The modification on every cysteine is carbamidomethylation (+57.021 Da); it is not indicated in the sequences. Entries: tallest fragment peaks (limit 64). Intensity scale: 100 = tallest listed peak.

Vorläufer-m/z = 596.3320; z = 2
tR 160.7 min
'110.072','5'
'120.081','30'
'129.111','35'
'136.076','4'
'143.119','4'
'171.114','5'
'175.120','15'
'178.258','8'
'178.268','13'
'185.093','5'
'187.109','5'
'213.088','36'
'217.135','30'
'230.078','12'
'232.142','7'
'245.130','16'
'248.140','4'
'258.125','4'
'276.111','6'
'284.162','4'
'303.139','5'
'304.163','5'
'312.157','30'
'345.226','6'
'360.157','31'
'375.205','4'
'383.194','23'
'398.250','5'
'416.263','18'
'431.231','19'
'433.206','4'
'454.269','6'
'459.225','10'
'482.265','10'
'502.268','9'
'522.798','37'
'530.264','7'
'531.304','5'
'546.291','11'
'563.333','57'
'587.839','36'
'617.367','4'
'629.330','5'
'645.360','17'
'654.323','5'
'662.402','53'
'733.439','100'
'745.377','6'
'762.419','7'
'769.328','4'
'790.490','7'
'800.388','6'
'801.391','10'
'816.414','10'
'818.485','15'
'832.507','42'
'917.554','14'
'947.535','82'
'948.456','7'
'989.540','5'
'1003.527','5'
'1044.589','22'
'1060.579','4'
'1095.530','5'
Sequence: FPDVAVFALGR, very high, 99%
Chemical formula: C57H86N14O14
Precursor error: +3.9 ppm
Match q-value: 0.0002
Source protein: Uncharacterized protein (RHE_CH02600, Q2K714)
Residues: 73-83
Observed mass: 1190.649 Da
Order taken from the database: none
Labelled peaks: F immonium (120.081); int. VA-CO (143.119); int. VA (171.114); y1 (175.120); int. PD-CO (185.093); int. PD (213.088); a2 (217.135); y2 (232.142); b2 (245.130); int. PDV (312.157); y3 (345.226); b3 (360.157); int. PDVA (383.194); y4 (416.263); a4 (431.231); b4 (459.225); int. PDVAV (482.265); a5 (502.268); y10 2+ (522.798); b5 (530.264); y5 (563.333); b6 (629.330); y6 (662.402); y7 (733.439); y8 (832.507); y9 (947.535); y10 (1044.589)

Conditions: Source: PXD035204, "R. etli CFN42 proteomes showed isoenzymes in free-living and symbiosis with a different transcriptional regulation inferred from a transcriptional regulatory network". Organism(s): Rhizobium etli CFN 42. Proteins were digested with trypsin. Spectra from LTQ, fragmentation method HCD.